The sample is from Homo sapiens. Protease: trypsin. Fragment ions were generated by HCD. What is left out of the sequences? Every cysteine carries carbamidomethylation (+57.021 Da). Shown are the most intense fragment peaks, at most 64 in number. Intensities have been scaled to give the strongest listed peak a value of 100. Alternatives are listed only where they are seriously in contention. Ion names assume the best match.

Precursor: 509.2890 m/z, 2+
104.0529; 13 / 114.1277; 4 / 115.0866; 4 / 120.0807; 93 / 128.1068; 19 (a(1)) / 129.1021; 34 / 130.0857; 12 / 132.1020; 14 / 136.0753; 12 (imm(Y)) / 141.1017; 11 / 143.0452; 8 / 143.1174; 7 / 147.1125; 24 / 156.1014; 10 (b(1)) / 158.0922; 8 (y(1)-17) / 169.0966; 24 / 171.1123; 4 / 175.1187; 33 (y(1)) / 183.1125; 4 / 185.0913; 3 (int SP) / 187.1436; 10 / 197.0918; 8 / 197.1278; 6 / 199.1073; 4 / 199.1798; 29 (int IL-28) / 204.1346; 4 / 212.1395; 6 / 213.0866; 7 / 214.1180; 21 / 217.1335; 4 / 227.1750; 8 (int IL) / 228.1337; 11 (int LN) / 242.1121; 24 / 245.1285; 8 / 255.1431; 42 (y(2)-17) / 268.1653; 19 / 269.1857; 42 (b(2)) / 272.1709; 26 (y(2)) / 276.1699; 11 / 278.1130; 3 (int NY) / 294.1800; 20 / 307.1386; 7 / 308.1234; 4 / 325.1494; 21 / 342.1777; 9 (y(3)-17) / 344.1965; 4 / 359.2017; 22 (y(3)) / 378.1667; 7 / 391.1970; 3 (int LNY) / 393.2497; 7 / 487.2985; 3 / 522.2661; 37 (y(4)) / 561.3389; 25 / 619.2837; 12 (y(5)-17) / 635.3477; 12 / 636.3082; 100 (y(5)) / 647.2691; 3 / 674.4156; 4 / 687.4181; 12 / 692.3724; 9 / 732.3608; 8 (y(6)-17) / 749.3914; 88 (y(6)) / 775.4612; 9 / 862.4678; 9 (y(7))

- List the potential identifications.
  [+42.0106]-LILNYSPR
Probability correct: 99%

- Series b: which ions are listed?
  b1 and b2.